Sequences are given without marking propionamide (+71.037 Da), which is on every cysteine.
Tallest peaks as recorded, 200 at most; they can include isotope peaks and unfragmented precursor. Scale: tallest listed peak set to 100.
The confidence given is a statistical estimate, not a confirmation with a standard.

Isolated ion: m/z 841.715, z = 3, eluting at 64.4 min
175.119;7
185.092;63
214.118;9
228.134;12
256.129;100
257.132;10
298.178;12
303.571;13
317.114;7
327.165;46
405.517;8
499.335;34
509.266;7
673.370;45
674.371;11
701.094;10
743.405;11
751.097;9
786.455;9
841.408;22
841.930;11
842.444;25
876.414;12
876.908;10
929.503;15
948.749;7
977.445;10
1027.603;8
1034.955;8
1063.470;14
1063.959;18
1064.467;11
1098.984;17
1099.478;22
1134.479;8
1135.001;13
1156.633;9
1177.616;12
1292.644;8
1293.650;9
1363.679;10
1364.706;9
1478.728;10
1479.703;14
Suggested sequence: (ac)-AAAAAGDSDSWDADTFSVEDPVRK (confidence 0.99)
Bond coverage: 14 of 23 | From protein: Eukaryotic translation initiation factor 3 subunit J (EIF3J, Q0VCU8) | Position in protein: 2-25 | Residues whose order the peaks leave open: A1-A2, S8-D9, S10-W11, T15-F16, S17-V18, E19-D20, P21-K24
Fragment assignments:
- 185.092: b(2)
- 214.118: int AAA
- 228.134: a(3)
- 256.129: b(3)
- 257.132: b(3) isotope
- 327.165: b(4)
- 499.335: y(4)
- 743.405: y(6)
- 876.414: y(15)++
- 876.908: y(15)++ isotope
- 929.503: y(8)
- 977.445: y(17)++
- 1034.955: y(18)++
- 1063.470: y(19)++
- 1098.984: y(20)++
- 1099.478: y(20)++ isotope
- 1177.616: y(10)
- 1292.644: y(11)
- 1293.650: y(11) isotope
- 1363.679: y(12)
- 1478.728: y(13)

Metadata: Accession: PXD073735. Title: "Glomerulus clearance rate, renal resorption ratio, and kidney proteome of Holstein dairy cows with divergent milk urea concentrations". Biological source: Bos taurus. Experimental condition: strain: German Holstein; material: kidney cortex and medulla; medium: total mixed ration, 15% crude protein. enzyme=trypsin. Run on Q Exactive HF.